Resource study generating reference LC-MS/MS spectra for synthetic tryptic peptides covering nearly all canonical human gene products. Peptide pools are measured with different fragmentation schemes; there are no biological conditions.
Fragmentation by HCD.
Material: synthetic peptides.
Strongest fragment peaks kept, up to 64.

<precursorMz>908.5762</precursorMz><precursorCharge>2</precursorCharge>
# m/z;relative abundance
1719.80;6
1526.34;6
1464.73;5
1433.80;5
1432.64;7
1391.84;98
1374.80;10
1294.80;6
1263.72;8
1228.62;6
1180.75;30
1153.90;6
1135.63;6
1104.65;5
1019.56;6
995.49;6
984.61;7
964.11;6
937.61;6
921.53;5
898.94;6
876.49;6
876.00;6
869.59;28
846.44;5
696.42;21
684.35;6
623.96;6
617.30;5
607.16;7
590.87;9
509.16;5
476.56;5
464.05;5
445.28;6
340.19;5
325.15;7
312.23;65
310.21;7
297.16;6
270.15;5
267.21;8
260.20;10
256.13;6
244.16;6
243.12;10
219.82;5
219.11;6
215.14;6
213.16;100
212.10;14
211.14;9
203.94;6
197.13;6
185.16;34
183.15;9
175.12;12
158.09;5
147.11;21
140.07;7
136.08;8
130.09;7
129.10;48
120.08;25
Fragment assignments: 147.11 [y1 +K]; 260.20 [y2 +I]; 869.59 [y7]; 984.61 [y8 +D]; 1180.75 [y10 +PV]; 590.87 [y10(2+)]; 1294.80 [y11 +N]; 1391.84 [y12 +P]; 696.42 [y12(2+)]; 213.16 [b2 +VI]; 312.23 [b3 +V]; 129.10 [y1-H2O]; 130.09 [y1-NH3]; 1374.80 [y12-NH3]; 185.16 [a2]; 183.15 [internal-IP-CO]; 211.14 [internal-IP]; 212.10 [internal-PN]; 310.21 [internal-VIP]
Proposed sequence: VIVIPNPVDLRLNIIK, high
Theoretical neutral mass: 1815.1346 Da; Precursor neutral mass: 1815.138 Da